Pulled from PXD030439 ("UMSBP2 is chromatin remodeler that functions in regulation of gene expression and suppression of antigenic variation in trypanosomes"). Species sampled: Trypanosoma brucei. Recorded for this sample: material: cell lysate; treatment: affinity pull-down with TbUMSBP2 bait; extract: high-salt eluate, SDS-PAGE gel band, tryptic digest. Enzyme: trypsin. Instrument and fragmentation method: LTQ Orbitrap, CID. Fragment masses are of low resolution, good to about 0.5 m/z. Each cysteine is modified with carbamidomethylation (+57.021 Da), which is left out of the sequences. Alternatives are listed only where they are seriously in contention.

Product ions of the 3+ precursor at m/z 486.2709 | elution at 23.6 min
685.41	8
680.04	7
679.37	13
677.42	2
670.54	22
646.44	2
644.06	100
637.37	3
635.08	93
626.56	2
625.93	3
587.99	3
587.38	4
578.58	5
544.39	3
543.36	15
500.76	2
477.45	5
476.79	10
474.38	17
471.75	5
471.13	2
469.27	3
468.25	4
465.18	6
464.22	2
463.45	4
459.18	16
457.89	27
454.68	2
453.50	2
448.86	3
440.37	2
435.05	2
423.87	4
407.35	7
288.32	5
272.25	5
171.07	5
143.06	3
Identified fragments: y5+ = 543.36 | y10++ = 587.38 | y11++ = 644.06 | y12++ = 679.37 | b2+ = 171.07 | b4+ = 440.37 | b7++ = 407.35 | b8++ = 457.89 | y11-H2O++ = 635.08 | y12-H2O++ = 670.54 | a2+ = 143.06 | y5+ iso1 = 544.39
First choice: VALRPEM(ox)TPSLAR
Chance of being right: 98%
Alternatives: none
Formula: C62H109N19O19S | Calculated monoisotopic mass: 1455.7868 Da | Mass error: +2.8 ppm | Cleavages seen: 6 of 12 | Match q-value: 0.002 | Species: Trypanosoma brucei | Precursor neutral mass: 1455.791 Da